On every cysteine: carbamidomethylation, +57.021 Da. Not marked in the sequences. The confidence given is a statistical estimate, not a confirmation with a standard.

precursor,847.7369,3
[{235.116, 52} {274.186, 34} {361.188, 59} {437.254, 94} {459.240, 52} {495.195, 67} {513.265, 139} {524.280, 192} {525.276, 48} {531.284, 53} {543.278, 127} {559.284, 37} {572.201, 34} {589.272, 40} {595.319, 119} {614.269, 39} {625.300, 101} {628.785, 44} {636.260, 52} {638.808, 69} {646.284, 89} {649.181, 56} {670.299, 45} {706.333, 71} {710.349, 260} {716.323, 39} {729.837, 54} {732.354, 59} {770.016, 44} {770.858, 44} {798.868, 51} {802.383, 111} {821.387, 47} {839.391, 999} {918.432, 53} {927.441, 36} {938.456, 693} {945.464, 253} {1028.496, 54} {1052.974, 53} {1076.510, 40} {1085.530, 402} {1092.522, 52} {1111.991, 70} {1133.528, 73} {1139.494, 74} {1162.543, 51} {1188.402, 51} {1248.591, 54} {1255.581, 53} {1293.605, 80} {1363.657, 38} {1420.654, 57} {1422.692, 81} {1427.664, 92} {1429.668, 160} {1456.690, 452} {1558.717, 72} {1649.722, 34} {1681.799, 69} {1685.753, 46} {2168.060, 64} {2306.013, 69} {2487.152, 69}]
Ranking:
- VTTGATSNNVFSNYFVEDASYVR - 99%
Modified residues: none; Error: +2.7 ppm; Share of listed intensity explained: 63%; Bond coverage: 13 of 22; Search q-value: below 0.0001; Protein's organism: Flavobacterium johnsoniae; Order not shown by the fragments: V1-T6, S7-N8, N9-V10, S12-N13, V22-R23
Assignments:
[{235.116, 52}[?] {274.186, 34}[y2] {361.188, 59}[internal NVF] {437.254, 94}[y3] {459.240, 52}[?] {495.195, 67}[?] {513.265, 139}[b6-H2O] {524.280, 192}[y4] {525.276, 48}[?] {531.284, 53}[b6] {543.278, 127}[?] {559.284, 37}[?] {572.201, 34}[?] {589.272, 40}[?] {595.319, 119}[y5] {614.269, 39}[?] {625.300, 101}[?] {628.785, 44}[?] {636.260, 52}[?] {638.808, 69}[?] {646.284, 89}[?] {649.181, 56}[?] {670.299, 45}[?] {706.333, 71}[?] {710.349, 260}[y6] {716.323, 39}[y12-H2O(2+)] {729.837, 54}[?] {732.354, 59}[b8] {770.016, 44}[?] {770.858, 44}[?] {798.868, 51}[y13(2+)] {802.383, 111}[?] {821.387, 47}[y7-H2O] {839.391, 999}[y7] {918.432, 53}[?] {927.441, 36}[b10-H2O] {938.456, 693}[y8] {945.464, 253}[b10] {1028.496, 54}[?] {1052.974, 53}[?] {1076.510, 40}[?] {1085.530, 402}[y9] {1092.522, 52}[b11] {1111.991, 70}[y20-NH3(2+)] {1133.528, 73}[?] {1139.494, 74}[?] {1162.543, 51}[b12-NH3] {1188.402, 51}[?] {1248.591, 54}[y10] {1255.581, 53}[?] {1293.605, 80}[b13] {1363.657, 38}[?] {1420.654, 57}[?] {1422.692, 81}[?] {1427.664, 92}[?] {1429.668, 160}[?] {1456.690, 452}[b14] {1558.717, 72}[?] {1649.722, 34}[?] {1681.799, 69}[?] {1685.753, 46}[b16-NH3] {2168.060, 64}[?] {2306.013, 69}[?] {2487.152, 69}[?]]

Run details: The sample is from Flavobacterium johnsoniae. For digestion, trypsin was used. Instrument for these spectra: timsTOF Pro.